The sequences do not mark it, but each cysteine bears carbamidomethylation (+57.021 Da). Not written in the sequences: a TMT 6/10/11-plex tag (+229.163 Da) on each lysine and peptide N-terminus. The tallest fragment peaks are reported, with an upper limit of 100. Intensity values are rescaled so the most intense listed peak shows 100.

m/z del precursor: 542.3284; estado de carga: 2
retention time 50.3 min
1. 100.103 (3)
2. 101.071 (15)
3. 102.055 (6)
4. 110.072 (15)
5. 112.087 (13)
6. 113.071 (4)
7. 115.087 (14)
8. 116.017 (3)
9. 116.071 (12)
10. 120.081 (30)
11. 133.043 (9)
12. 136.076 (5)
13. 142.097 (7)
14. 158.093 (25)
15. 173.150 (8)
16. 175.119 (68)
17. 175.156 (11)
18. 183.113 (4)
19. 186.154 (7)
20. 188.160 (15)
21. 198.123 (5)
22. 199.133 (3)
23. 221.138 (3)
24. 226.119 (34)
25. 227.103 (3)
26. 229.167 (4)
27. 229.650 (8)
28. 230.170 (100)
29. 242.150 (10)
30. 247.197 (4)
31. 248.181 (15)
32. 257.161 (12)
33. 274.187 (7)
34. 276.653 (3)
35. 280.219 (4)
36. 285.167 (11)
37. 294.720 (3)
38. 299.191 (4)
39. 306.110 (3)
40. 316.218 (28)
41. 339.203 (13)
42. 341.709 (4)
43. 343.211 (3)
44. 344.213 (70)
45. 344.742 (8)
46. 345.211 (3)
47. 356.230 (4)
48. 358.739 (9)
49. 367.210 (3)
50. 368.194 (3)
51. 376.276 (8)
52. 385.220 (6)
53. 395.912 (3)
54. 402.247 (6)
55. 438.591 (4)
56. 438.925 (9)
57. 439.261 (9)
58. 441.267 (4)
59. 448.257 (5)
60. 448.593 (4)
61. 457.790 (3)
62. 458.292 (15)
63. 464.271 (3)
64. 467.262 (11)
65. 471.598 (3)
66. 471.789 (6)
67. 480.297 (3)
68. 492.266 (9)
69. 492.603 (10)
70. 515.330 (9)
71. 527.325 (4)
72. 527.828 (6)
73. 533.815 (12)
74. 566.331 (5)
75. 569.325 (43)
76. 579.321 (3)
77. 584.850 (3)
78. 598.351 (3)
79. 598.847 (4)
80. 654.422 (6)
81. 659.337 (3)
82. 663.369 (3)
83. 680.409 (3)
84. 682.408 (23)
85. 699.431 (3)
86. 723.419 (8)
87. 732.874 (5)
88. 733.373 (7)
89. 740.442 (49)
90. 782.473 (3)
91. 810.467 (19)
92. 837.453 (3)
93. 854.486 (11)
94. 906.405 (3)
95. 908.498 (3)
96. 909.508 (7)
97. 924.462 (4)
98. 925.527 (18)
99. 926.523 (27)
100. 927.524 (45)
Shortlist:
1) NPQLQVR | 0.99
Mods: only the fixed ones
Molecular formula: C44[13C]4H83N14[15N]O13
Error: +2.1 ppm
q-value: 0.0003
From protein: Inter-alpha-trypsin inhibitor heavy chain 4 (ITIH4, A0ABI7XZM6)
Residues: 847-853
Order not shown by the fragments: none
Marked peaks: Imm-Q at 101.071, Imm-R-NH3 at 112.087, y1-NH3 at 158.093, y1 at 175.119, tag ion at 230.170, y2-NH3 at 257.161, y2 at 274.187, a1 at 316.218, int PQL at 339.203, b1 at 344.213, y3-NH3 at 385.220, y3 at 402.247, b2 at 441.267, int PQLQ at 467.262, y4 at 515.330, parent-NH3^2+ at 533.815, int PQLQV at 566.331, b3 at 569.325, b4 at 682.408, y6-NH3 at 723.419, y6 at 740.442, a5 at 782.473, b5 at 810.467

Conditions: Source species: Felis catus. Serum proteins reduced (DTT), alkylated (IAA), acetone-precipitated, trypsin-digested, TMT sixplex labelled with pooled internal standard (126); nanoLC C18 120 min gradient on Q Exactive Plus, positive DDA Top8, HCD. Conditions of this sample: material: serum. The protease here was trypsin.